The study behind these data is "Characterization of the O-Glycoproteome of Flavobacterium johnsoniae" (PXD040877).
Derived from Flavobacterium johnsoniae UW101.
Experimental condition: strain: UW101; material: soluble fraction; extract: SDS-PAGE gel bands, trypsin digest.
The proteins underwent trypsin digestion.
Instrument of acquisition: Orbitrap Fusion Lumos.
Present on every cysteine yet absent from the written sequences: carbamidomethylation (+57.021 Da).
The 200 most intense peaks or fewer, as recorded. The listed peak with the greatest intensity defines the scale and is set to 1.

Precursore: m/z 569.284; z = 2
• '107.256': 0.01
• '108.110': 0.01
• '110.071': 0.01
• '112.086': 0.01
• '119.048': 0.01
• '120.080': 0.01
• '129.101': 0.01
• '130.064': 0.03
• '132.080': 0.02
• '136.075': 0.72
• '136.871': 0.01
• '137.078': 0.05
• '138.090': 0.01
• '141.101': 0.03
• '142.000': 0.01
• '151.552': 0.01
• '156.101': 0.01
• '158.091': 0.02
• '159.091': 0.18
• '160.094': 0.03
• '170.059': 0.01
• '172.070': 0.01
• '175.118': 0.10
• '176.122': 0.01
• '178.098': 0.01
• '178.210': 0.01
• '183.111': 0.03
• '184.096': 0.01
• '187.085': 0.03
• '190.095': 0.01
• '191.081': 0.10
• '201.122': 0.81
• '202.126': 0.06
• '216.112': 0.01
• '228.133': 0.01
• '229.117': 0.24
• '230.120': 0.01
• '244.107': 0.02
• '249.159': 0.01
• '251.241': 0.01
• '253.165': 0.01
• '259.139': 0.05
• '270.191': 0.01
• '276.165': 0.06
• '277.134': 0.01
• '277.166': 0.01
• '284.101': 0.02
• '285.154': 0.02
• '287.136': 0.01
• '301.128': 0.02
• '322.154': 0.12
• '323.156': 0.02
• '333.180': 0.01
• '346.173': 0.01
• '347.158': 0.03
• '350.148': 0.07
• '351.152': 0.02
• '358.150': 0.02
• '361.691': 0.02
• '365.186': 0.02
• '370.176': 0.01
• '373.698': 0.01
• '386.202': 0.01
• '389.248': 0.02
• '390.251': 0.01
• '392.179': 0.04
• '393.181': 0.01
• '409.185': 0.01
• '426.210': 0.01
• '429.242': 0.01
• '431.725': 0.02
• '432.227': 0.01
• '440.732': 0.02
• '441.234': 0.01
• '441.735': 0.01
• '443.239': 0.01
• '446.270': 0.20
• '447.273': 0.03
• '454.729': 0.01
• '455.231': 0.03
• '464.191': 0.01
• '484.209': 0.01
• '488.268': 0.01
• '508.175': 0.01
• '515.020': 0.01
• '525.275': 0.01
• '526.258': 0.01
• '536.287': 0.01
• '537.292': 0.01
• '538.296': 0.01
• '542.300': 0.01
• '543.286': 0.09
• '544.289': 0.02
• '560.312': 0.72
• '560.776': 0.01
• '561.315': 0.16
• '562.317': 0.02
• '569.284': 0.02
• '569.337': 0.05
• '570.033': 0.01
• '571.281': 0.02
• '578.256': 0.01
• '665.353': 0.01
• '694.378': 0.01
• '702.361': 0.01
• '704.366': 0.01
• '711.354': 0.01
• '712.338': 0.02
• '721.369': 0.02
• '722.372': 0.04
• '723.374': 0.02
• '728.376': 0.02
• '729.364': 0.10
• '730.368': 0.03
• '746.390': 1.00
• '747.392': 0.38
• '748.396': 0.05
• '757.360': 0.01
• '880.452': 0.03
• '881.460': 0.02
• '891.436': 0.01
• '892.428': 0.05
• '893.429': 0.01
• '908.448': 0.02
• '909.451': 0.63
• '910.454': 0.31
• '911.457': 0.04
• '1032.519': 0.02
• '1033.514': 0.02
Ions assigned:
175.118 → y1
276.165 → y2
389.248 → y3
446.270 → y4
560.312 → y5
746.390 → y6
373.698 → y6^2+
909.451 → y7
455.231 → y7^2+
229.117 → b2
392.179 → b3
578.256 → b4
158.091 → y1-NH3
259.139 → y2-NH3
429.242 → y4-NH3
542.300 → y5-H2O
543.286 → y5-NH3
728.376 → y6-H2O
729.364 → y6-NH3
365.186 → y6-NH3^2+
891.436 → y7-H2O
892.428 → y7-NH3
201.122 → a2
560.776 → parent-NH3^2+
569.284 → parent^2+
172.070 → int. NG
285.154 → int. NGL
301.128 → int. WN
322.154 → int. YW-CO
350.148 → int. YW
358.150 → int. WNG
386.202 → int. NGLT
464.191 → int. YWN
112.086 → imm R-NH3
136.075 → imm Y
159.091 → imm W
137.078 → imm Y iso1
160.094 → imm W iso1
176.122 → y1 iso1
202.126 → a2 iso1
230.120 → b2 iso1
277.166 → y2 iso1
323.156 → int. YW-CO iso1
351.152 → int. YW iso1
390.251 → y3 iso1
393.181 → b3 iso1
447.273 → y4 iso1
544.289 → y5-NH3 iso1
561.315 → y5 iso1
562.317 → y5 iso2
730.368 → y6-NH3 iso1
747.392 → y6 iso1
748.396 → y6 iso2
893.429 → y7-NH3 iso1
910.454 → y7 iso1
911.457 → y7 iso2
Possible peptides:
- DLYWNGLTR	0.99
Modifications: none
Calculated mass: 1136.5615 Da
Share of listed intensity explained: 86%
Backbone bonds with an ion: 7 of 8
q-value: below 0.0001
Protein match: Candidate alpha,alpha-trehalase Glycoside hydrolase family 37 (Fjoh_1262, A5FKH1)
Protein positions: 93-101
Neutral mass: 1136.553 Da